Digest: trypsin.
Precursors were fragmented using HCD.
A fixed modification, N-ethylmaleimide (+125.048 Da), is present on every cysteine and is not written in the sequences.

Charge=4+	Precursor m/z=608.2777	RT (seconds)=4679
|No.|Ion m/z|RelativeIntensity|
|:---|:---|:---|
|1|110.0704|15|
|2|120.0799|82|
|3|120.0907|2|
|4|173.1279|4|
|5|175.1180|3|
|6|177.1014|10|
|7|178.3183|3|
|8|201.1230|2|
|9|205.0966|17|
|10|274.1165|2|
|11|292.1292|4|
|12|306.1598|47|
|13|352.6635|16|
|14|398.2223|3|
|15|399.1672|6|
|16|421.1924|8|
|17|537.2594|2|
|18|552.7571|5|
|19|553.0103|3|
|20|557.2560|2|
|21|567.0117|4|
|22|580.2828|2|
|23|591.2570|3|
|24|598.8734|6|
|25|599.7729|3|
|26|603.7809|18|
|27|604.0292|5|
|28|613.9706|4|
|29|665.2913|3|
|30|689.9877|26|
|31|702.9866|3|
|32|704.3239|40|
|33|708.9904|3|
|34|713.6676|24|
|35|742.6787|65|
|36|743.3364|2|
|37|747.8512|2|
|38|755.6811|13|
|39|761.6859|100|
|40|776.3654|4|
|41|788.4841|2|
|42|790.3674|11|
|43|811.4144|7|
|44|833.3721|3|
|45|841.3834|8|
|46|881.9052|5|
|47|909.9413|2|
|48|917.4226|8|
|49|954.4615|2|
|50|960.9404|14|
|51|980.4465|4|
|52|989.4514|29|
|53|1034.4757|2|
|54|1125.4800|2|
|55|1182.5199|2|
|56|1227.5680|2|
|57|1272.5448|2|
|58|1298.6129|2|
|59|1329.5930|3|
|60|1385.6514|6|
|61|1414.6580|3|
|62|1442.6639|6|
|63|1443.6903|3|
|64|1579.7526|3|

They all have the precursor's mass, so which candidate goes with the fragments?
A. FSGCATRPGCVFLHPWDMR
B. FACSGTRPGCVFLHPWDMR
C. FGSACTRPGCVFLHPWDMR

Candidate C.

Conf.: 99%
Fragment assignments: 175.1180 (y1 +R); 306.1598 (y2 +M); 421.1924 (y3 +D); 704.3239 (y5 +PW); 352.6635 (y5++); 841.3834 (y6 +H); 954.4615 (y7 +L); 743.3364 (y11++); 580.2828 (y13+++ +RP); 613.9706 (y14+++ +T); 1034.4757 (y15++ +C); 689.9877 (y15+++); 713.6676 (y16+++ +A); 742.6787 (y17+++ +S); 557.2560 (y17++++); 761.6859 (y18+++ +G); 205.0966 (b2 +FG); 292.1292 (b3 +S); 1329.5930 (b11); 665.2913 (b11++); 708.9904 (b17+++); 274.1165 (b3-H2O); 177.1014 (a2); 603.7809 (precursor-H2O++++); 604.0292 (precursor-NH3++++); 398.2223 (int(FLH)); 399.1672 (int(PWD)); 110.0704 (immonium H); 120.0799 (immonium F)